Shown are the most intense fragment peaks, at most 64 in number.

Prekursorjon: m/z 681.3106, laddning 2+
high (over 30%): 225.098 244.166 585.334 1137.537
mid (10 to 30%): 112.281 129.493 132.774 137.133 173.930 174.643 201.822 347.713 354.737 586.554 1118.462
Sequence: SHYAEMNGIDPK (uncertain)
Neutral mass: 1360.607 Da
Labelled peaks: 244.166: y2; 1137.537: y10; 225.098: b2; 1118.462: b10

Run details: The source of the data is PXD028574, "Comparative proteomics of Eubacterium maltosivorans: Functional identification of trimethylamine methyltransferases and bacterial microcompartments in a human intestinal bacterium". Origin (species): Eubacterium maltosivorans. Sample details: material: cells; medium: basal medium with 2.5 g/L peptone and 2.5 g/L yeast extract; treatment: betaine; dose: 20 mM; time: late exponential phase. Digestion was done with trypsin. Tandem mass spectra were obtained on Orbitrap Exploris 480 by means of HCD fragmentation.